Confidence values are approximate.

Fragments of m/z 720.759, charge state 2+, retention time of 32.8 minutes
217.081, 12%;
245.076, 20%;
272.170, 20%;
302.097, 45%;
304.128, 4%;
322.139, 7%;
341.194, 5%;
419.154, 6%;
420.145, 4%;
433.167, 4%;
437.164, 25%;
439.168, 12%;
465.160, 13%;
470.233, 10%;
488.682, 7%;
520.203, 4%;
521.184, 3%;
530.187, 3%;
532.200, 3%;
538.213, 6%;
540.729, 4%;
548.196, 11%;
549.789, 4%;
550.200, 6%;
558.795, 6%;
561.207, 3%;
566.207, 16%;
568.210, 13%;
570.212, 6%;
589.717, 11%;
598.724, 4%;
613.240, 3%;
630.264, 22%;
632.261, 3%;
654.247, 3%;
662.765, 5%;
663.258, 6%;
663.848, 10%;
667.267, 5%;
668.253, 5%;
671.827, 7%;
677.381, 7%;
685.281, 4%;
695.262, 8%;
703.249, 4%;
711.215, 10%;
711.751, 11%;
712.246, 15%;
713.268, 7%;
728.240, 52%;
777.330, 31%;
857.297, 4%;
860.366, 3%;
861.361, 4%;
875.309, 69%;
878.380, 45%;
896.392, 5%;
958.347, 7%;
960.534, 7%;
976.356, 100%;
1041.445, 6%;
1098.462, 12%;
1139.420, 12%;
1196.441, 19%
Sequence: DEGYTFC[+57.0215]ES[+79.9663]PR
How sure: 99%
Molecular formula: C57H82N15O25PS; Calculated mass: 1439.5065 Da; Explained intensity: 84%; Precursor neutral mass: 1439.503 Da; Order not shown by the fragments: D1-E2, P10-R11
Fragment matches: 217.081 (a2), 245.076 (b2), 272.170 (y2), 302.097 (b3), 304.128 (internal GYT-H2O), 322.139 (internal GYT), 341.194 (y3-H3PO4), 437.164 (a4), 439.168 (y3), 465.160 (b4), 470.233 (y4-H3PO4), 488.682 (y7++), 538.213 (a5), 548.196 (b5-H2O), 550.200 (y4-H2O), 561.207 (y8-H2O++), 566.207 (b5), 568.210 (y4), 570.212 (y8++), 589.717 (y9-H2O++), 598.724 (y9++), 630.264 (y5-H3PO4), 695.262 (b6-H2O), 711.215 (y5-NH3), 711.751 (precursor-H2O++), 712.246 (precursor-NH3++), 728.240 (y5), 777.330 (y6-H3PO4), 857.297 (y6-H2O), 875.309 (y6), 878.380 (y7-H3PO4), 958.347 (y7-H2O), 976.356 (y7), 1041.445 (y8-H3PO4), 1098.462 (y9-H3PO4), 1139.420 (y8), 1196.441 (y9)

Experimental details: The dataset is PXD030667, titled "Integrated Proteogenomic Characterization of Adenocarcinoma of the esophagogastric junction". The sample material stems from Homo sapiens. The protease used was trypsin. Mass spectrometer: autoflex.